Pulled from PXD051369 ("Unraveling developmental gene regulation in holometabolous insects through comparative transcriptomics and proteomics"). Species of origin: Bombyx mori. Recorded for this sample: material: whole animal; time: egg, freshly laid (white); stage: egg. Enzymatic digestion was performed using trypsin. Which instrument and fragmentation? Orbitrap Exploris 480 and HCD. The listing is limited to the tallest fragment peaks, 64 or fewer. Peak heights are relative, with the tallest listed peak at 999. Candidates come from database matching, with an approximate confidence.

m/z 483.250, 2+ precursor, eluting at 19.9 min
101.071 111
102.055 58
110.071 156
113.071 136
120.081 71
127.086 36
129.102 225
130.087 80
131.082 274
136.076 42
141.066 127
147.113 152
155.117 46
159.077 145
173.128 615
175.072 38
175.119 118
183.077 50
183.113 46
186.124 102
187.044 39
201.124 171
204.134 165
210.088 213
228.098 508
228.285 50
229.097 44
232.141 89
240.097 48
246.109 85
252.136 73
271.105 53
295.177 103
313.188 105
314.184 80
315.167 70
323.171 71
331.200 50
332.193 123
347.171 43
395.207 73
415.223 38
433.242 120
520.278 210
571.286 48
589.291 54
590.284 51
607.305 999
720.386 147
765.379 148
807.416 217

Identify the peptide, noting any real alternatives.
GTSLSSTQGK [very high]

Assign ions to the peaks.
101.071 (immonium Q); 129.102 (y1-18); 130.087 (y1-17); 131.082 (a2); 141.066 (b2-18); 147.113 (y1); 159.077 (b2); 173.128 (internal SL-28); 175.072 (internal SS); 183.113 (internal SL-18); 186.124 (y2-18); 201.124 (internal SL); 204.134 (y2); 228.098 (b3-18); 246.109 (b3); 314.184 (y3-18); 315.167 (y3-17); 332.193 (y3); 395.207 (y8-18(2+)); 433.242 (y4); 520.278 (y5); 589.291 (y6-18); 590.284 (y6-17); 607.305 (y6); 720.386 (y7); 807.416 (y8)

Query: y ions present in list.
y1, y2, y3, y4, y5, y6, y7 and y8.

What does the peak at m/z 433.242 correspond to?
What appears at m/z 433.242 is y4, namely the last 4 residues (TQGK), charge 1+.

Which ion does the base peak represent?
The peak at m/z 607.305 is y6: the last 6 residues (SSTQGK), charge 1+.

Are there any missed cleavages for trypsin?
None were missed.